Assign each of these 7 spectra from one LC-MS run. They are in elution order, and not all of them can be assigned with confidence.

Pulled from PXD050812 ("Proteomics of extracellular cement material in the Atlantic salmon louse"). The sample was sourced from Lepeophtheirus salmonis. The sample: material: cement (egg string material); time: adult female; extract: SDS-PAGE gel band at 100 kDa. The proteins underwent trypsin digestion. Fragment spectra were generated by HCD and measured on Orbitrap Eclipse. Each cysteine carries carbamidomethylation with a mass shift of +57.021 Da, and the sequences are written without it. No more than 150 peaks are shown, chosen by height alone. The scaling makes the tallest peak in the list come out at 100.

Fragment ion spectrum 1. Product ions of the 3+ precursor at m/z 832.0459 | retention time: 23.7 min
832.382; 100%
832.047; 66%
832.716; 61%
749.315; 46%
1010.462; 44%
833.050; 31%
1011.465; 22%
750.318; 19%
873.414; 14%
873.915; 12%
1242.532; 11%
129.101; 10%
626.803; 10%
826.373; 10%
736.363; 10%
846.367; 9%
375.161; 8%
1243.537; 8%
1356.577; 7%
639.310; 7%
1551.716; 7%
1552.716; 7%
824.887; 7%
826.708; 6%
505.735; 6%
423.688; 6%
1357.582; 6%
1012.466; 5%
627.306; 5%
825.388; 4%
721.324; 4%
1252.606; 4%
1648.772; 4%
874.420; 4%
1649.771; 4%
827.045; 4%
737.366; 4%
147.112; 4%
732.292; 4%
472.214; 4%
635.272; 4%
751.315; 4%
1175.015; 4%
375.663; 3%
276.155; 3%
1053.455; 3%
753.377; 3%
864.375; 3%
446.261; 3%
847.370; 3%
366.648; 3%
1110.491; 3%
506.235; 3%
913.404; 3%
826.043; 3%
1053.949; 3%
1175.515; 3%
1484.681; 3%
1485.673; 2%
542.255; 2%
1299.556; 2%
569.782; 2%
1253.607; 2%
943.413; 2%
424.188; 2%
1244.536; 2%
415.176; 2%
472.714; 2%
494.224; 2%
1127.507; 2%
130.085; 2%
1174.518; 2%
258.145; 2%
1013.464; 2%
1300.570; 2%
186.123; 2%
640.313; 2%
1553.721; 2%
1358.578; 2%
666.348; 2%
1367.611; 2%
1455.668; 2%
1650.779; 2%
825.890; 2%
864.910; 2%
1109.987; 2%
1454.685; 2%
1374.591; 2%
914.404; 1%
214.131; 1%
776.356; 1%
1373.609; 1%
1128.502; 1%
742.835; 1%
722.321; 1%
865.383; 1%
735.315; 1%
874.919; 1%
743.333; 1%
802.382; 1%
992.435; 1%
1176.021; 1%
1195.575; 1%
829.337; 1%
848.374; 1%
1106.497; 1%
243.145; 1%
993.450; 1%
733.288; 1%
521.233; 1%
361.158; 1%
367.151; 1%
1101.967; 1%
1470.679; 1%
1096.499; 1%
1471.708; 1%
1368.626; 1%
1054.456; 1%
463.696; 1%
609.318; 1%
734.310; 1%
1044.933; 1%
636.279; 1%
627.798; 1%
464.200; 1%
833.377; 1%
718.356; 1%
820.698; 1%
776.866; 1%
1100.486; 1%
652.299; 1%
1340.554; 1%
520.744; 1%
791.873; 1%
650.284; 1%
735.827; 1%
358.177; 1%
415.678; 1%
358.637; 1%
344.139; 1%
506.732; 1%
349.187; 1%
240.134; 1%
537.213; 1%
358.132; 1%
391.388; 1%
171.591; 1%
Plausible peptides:
1. GRFCNNPPPSDGGKPCSGYGLEK (confidence 99%)
Backbone bonds with an ion: 20 of 22; Protein match: Female cement gland secreted 2 (A0A649ZU97); Position in protein: 731-753
Fragment matches:
ion	m/z
y1-H2O	129.101
y1-NH3	130.085
y1	147.112
int GK	186.123
b2	214.131
int GGK	243.145
y2-H2O	258.145
y2	276.155
b6-NH3++	366.648
b6-NH3++ iso1	367.151
b6++	375.161
b6++ iso1	375.663
b7-NH3++	415.176
b7-NH3++ iso1	415.678
b7++	423.688
b7++ iso1	424.188
y4	446.261
b8-NH3++	463.696
b8-NH3++ iso1	464.200
b8++	472.214
b8++ iso1	472.714
int PPPSD	494.224
y9++	505.735
y9++ iso1	506.235
y9++ iso2	506.732
b9++	520.744
b4	521.233
int PSDGGK	542.255
y10++	569.782
y5	609.318
y12++	626.803
y12++ iso1	627.306
b5	635.272
b5 iso1	636.279
b12++	650.284
y6	666.348
a6	721.324
a6 iso1	722.321
b6-NH3	732.292
y7-NH3	736.363
y7-NH3 iso1	737.366
b14++	742.835
b14++ iso1	743.333
b6	749.315
b6 iso1	750.318
b6 iso2	751.315
y7	753.377
y15++	776.356
y16++	824.887
y16++ iso1	825.388
y16++ iso2	825.890
precursor-H2O+++	826.043
precursor-NH3+++	826.373
precursor-NH3+++ iso1	826.708
precursor-NH3+++ iso2	827.045
b7-NH3	829.337
precursor+++	832.047
precursor+++ iso1	832.382
precursor+++ iso2	832.716
precursor+++ iso3	833.050
b7	846.367
b7 iso1	847.370
b7 iso2	848.374
y17-NH3++	864.910
y17++	873.414
y17++ iso1	873.915
y17++ iso2	874.420
y17++ iso3	874.919
y8	913.404
y8 iso1	914.404
b8	943.413
y9-H2O	992.435
y9	1010.462
y9 iso1	1011.465
y9 iso2	1012.466
y9 iso3	1013.464
b20-NH3++	1044.933
b20++	1053.455
b20++ iso1	1053.949
b20++ iso2	1054.456
b21++	1109.987
b10-NH3	1110.491
b10	1127.507
b10 iso1	1128.502
b22++	1174.518
b22++ iso1	1175.015
b22++ iso2	1175.515
b22++ iso3	1176.021
y11	1195.575
b11	1242.532
b11 iso1	1243.537
b11 iso2	1244.536
y12	1252.606
y12 iso1	1253.607
b12	1299.556
b12 iso1	1300.570
b13	1356.577
b13 iso1	1357.582
b13 iso2	1358.578
y13	1367.611
b14	1484.681
b14 iso1	1485.673
y15	1551.716
y15 iso1	1552.716
y15 iso2	1553.721
y16	1648.772
y16 iso1	1649.771
y16 iso2	1650.779

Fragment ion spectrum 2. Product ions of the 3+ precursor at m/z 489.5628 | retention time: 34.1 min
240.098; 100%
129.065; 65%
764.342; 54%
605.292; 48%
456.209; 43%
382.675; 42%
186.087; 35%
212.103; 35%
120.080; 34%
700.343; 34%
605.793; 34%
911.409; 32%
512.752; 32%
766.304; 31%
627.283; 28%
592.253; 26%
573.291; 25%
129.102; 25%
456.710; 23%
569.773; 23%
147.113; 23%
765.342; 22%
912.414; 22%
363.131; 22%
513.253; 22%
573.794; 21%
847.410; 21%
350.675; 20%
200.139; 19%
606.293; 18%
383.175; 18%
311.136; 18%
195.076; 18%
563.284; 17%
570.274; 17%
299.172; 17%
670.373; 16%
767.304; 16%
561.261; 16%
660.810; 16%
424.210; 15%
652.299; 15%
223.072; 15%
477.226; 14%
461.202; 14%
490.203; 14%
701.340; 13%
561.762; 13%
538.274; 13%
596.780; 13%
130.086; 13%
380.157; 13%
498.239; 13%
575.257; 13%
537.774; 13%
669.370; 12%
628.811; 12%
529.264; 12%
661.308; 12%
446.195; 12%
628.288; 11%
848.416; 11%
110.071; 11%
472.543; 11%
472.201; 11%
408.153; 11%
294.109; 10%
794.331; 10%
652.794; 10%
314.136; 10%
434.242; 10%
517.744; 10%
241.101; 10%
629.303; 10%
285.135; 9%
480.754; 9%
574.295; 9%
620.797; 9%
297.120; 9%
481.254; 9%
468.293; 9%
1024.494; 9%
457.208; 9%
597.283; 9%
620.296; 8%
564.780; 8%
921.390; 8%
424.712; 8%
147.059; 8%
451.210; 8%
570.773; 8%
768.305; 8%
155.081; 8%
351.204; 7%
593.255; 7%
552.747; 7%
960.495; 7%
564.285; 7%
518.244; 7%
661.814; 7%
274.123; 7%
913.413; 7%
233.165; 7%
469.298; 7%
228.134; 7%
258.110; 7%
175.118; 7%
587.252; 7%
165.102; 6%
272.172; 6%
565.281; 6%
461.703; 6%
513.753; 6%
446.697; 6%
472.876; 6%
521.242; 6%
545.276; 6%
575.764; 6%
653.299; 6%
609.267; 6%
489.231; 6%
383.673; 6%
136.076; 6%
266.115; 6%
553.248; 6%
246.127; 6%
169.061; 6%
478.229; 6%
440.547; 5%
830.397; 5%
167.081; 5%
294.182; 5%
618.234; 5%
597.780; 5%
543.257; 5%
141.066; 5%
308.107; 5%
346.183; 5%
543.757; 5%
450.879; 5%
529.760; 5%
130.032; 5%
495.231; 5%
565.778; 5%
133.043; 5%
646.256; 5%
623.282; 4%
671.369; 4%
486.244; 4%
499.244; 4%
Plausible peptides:
1. EQANLFHEM[Oxidation]GFK (confidence 99%)
Backbone bonds with an ion: 10 of 11
Fragment matches:
ion	m/z
H immonium	110.071
F immonium	120.080
y1-H2O	129.102
y1-NH3	130.086
y1	147.113
b2-H2O	240.098
b2-H2O iso1	241.101
b2	258.110
y2	294.182
int ANL	299.172
b3-H2O	311.136
y6-CH4SO++	350.675
y3	351.204
y6++	382.675
y6++ iso1	383.175
y7-CH4SO++	424.210
y7-CH4SO++ iso1	424.712
y4-CH4SO	434.242
y7++	456.209
y7++ iso1	456.710
y7++ iso2	457.208
y8-CH4SO++	480.754
y8-CH4SO++ iso1	481.254
y4	498.239
y4 iso1	499.244
y8++	512.752
y8++ iso1	513.253
y8++ iso2	513.753
y9-CH4SO++	537.774
y9-CH4SO++ iso1	538.274
y9-NH3++	561.261
y9-NH3++ iso1	561.762
y5-CH4SO	563.284
y5-CH4SO iso1	564.285
y9++	569.773
y9++ iso1	570.274
y9++ iso2	570.773
y10-CH4SO++	573.291
y10-CH4SO++ iso1	573.794
y10-CH4SO++ iso2	574.295
b10++	587.252
y10-NH3++	596.780
y10-NH3++ iso1	597.283
y10-NH3++ iso2	597.780
y10++	605.292
y10++ iso1	605.793
y10++ iso2	606.293
y5-H2O	609.267
y5	627.283
y5 iso1	628.288
y11-NH3++	660.810
y11-NH3++ iso1	661.308
y11-NH3++ iso2	661.814
y6-CH4SO	700.343
y6-CH4SO iso1	701.340
y6	764.342
y6 iso1	765.342
y7-CH4SO	847.410
y7-CH4SO iso1	848.416
y7	911.409
y7 iso1	912.414
y7 iso2	913.413
y8-CH4SO	960.495
y8	1024.494

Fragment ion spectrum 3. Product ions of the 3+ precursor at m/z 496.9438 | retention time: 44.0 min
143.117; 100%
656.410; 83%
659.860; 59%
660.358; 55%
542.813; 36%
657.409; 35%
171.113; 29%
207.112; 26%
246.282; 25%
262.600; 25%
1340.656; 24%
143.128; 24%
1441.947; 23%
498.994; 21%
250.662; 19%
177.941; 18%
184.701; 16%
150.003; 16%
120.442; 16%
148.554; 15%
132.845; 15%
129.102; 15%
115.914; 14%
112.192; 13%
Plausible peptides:
1. GISFDANKPGTLIR (confidence 60%)
Fragment matches:
ion	m/z
a2	143.117
b2	171.113
y10++	542.813
y6	656.410
y6 iso1	657.409
y12++	659.860
y12++ iso1	660.358

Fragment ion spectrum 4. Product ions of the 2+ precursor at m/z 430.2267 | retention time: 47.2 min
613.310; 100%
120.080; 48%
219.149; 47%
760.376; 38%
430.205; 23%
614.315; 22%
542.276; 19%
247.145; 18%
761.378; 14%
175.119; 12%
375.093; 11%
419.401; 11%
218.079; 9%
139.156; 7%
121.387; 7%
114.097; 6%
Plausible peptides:
1. VFAFGYR (confidence 99%)
Backbone bonds with an ion: 4 of 6; Protein match: 40S ribosomal protein S24 (RS24, C1BU31); Position in protein: 55-61
Fragment matches:
ion	m/z
F immonium	120.080
y1	175.119
a2	219.149
b2	247.145
y4	542.276
y5	613.310
y5 iso1	614.315
y6	760.376
y6 iso1	761.378

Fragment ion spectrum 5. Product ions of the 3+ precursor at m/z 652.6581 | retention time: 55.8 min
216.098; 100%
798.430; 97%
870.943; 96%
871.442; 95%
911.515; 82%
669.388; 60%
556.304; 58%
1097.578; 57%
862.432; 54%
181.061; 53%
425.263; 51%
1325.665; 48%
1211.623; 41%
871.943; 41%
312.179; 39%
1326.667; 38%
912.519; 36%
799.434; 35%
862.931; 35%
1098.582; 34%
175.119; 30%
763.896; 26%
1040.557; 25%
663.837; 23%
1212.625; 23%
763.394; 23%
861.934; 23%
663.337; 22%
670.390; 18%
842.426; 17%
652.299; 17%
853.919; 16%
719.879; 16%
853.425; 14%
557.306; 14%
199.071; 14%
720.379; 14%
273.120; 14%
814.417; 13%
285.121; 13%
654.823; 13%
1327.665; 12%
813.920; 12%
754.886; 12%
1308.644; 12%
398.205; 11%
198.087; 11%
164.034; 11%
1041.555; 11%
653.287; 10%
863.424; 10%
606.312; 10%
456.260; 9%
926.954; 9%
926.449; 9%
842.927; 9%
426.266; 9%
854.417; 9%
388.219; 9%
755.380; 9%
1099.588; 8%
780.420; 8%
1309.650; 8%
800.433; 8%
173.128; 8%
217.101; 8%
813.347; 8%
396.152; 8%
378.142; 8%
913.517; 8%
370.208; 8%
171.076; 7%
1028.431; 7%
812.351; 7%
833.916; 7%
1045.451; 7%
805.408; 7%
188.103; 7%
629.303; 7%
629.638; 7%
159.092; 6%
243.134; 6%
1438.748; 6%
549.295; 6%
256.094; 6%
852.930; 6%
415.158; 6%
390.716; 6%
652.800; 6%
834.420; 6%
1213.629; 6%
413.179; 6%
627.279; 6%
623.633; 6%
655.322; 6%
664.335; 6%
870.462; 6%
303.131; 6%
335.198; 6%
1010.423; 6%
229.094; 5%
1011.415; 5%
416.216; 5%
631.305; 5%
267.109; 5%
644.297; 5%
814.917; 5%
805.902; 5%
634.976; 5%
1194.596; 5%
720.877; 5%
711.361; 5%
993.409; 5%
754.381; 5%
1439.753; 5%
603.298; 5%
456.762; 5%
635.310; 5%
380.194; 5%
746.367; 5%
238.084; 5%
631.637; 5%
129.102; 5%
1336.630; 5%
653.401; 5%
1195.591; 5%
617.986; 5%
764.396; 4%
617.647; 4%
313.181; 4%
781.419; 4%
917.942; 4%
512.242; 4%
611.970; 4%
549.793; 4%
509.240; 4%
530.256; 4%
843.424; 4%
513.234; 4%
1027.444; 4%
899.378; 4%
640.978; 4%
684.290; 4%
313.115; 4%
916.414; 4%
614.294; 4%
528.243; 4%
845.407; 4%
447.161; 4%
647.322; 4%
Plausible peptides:
1. SQGGTSLNNGEIELMLHR (confidence 99%)
Backbone bonds with an ion: 16 of 17
Fragment matches:
ion	m/z
y1	175.119
a2	188.103
b2-H2O	198.087
b2-NH3	199.071
b2	216.098
b2 iso1	217.101
int NN	229.094
int EI	243.134
b3-NH3	256.094
b3	273.120
int GGTS	303.131
y2	312.179
b4-NH3	313.115
y2 iso1	313.181
y5++	335.198
y6-H2O++	390.716
b5-H2O	413.179
int NNGE	415.158
int TSLN	416.216
y3	425.263
y3 iso1	426.266
y7++	456.260
y7++ iso1	456.762
y9++	549.295
y9++ iso1	549.793
y4	556.304
y4 iso1	557.306
y10++	606.312
b7	631.305
y11-NH3++	654.823
y11-NH3++ iso1	655.322
y11++	663.337
y11++ iso1	663.837
y11++ iso2	664.335
y5	669.388
y5 iso1	670.390
y12-NH3++	711.361
y12++	719.879
y12++ iso1	720.379
y12++ iso2	720.877
y13-NH3++	754.886
y13++	763.394
y13++ iso1	763.896
y13++ iso2	764.396
y6-H2O	780.420
y6-H2O iso1	781.419
y6	798.430
y6 iso1	799.434
y6 iso2	800.433
y14-NH3++	805.408
y14++	813.920
y14++ iso1	814.417
y14++ iso2	814.917
y15-NH3++	833.916
y15-NH3++ iso1	834.420
y15++	842.426
y15++ iso1	842.927
y15++ iso2	843.424
y16-H2O++	861.934
y16-NH3++	862.432
y16-NH3++ iso1	862.931
y16++	870.943
y16++ iso1	871.442
y16++ iso2	871.943
b10-NH3	899.378
y7	911.515
y7 iso1	912.519
y7 iso2	913.517
b10	916.414
y17-NH3++	926.449
y17-NH3++ iso1	926.954
b11-H2O	1027.444
b11-NH3	1028.431
y8	1040.557
y8 iso1	1041.555
b11	1045.451
y9	1097.578
y9 iso1	1098.582
y9 iso2	1099.588
y10-NH3	1194.596
y10-NH3 iso1	1195.591
y10	1211.623
y10 iso1	1212.625
y10 iso2	1213.629
y11-NH3	1308.644
y11-NH3 iso1	1309.650
y11	1325.665
y11 iso1	1326.667
y11 iso2	1327.665
y12	1438.748
y12 iso1	1439.753

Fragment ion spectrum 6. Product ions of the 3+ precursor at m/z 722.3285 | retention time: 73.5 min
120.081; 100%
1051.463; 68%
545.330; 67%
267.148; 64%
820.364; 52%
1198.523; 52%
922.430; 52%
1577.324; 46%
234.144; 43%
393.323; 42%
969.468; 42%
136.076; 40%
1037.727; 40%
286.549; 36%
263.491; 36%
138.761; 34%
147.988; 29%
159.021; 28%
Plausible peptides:
1. EGYLATGQFFEDDM[Oxidation]PTISK (confidence 90%)
Backbone bonds with an ion: 5 of 18
Fragment matches:
ion	m/z
F immonium	120.081
Y immonium	136.076
y2	234.144
y5	545.330
y8	922.430
y9	1051.463
y10	1198.523

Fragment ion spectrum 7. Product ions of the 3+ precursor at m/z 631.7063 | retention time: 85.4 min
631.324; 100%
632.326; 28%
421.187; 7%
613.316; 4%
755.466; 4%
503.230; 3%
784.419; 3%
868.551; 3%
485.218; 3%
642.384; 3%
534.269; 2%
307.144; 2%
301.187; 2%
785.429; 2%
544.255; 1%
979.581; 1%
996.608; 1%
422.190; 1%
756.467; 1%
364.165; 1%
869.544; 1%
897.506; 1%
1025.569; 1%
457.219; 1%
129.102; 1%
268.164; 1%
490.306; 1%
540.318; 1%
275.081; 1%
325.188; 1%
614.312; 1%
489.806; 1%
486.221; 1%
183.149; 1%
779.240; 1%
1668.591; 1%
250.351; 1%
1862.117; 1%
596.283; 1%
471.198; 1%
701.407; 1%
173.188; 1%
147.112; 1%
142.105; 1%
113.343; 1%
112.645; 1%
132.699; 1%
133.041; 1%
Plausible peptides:
1. ALKNEIDIQILDILGPK (confidence 90%)
Backbone bonds with an ion: 7 of 16; Protein match: glutamine--tRNA ligase (A0A0K2V0T2); Position in protein: 170-186
Fragment matches:
ion	m/z
y1-H2O	129.102
y1	147.112
int LGP	268.164
y3	301.187
y9-H2O++	489.806
y9-H2O++ iso1	490.306
y6	642.384
y7	755.466
y7 iso1	756.467
b7	784.419
b7 iso1	785.429
y8	868.551
b8	897.506
y9-NH3	979.581
y9	996.608
b9	1025.569